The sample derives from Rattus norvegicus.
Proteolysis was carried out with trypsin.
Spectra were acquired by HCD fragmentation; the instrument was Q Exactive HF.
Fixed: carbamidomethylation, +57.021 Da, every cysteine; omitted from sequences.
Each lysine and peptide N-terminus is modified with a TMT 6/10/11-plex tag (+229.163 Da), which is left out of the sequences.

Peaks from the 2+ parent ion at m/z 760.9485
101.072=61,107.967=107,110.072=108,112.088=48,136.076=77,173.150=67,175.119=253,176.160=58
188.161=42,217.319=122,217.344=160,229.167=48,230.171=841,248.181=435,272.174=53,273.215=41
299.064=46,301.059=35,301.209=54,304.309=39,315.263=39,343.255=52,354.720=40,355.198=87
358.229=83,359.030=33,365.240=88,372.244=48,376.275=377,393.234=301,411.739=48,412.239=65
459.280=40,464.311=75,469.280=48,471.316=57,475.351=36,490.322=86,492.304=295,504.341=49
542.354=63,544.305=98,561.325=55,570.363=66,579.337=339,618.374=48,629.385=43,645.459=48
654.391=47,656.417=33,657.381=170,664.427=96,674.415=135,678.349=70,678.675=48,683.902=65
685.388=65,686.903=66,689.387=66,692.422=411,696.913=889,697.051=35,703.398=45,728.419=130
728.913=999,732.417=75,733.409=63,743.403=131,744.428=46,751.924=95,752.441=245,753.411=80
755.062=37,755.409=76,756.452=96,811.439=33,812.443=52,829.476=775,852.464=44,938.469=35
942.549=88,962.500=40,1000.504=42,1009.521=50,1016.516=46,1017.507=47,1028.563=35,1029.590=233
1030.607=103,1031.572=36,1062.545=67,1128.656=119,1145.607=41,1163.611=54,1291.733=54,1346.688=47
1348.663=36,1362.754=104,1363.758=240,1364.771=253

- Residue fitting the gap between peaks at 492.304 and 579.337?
  The distance between the peaks is 87.033, which fits the residue mass of serine (S), 87.032.

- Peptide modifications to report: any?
  Negative.

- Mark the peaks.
  y1 +K 376.275; y2 +N 490.322; y3 +Q 618.374; y4 +N 732.417; y5 +P 829.476; y6 +L 942.549; y7 +S 1029.590; y8 +V 1128.656; b1 +Y 393.234; b2 +V 492.304; b3 +S 579.337; b4 +L 692.422; b7 +PNQ 1031.572; b8 +N 1145.607; y5-NH3 812.443; b3-H2O 561.325; b4-H2O 674.415; a1 365.240; a2 464.311; a4 664.427; precursor-NH3^2 752.441; imm Q 101.072; imm Y 136.076; intact tag 230.171

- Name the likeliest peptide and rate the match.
  YVSLPNQNK, firm

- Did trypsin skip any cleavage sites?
  There are none.

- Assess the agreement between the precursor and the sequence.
  The error is +4.0 ppm relative to the theoretical m/z of 760.9455.

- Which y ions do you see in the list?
  y1, y2, y3, y4, y5, y6, y7 and y8.

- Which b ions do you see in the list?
  b1, b2, b3, b4, b7 and b8.